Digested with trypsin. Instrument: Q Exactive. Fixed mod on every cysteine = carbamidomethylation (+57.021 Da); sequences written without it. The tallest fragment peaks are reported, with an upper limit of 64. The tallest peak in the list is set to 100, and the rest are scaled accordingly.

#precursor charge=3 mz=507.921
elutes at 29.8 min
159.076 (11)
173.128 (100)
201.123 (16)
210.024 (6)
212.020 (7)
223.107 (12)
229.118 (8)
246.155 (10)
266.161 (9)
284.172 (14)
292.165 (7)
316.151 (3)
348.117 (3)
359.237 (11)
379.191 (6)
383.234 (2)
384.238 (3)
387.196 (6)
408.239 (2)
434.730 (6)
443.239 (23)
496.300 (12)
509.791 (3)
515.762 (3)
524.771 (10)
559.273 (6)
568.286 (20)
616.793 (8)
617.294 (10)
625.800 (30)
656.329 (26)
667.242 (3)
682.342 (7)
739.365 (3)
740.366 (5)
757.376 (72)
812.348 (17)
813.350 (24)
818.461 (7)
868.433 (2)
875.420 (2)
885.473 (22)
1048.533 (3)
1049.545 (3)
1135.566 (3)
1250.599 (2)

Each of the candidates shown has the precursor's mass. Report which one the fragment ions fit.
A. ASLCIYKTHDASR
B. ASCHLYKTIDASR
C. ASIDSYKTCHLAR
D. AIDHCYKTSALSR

Best fit: C
A count of matched b and y ions gives 4 for A, 2 for B, 16 for C and 0 for D.

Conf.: secure, 99%
Ions assigned: y2 at 246.155, y3 at 359.237, y4 at 496.300, y5 at 656.329, y6 at 757.376, y6 2+ at 379.191, y7 at 885.473, y7 2+ at 443.239, y8 at 1048.533, y8 2+ at 524.771, y9 at 1135.566, y9 2+ at 568.286, y10 at 1250.599, y10 2+ at 625.800, y11 2+ at 682.342, b2 at 159.076, y6-H2O at 739.365, y7-NH3 2+ at 434.730, y8-H2O 2+ at 515.762, y10-H2O 2+ at 616.793, internal SI-CO at 173.128, internal SI at 201.123, internal ID at 229.118, internal YK at 292.165, internal SID at 316.151, y10-H2O 2+ M+1 at 617.294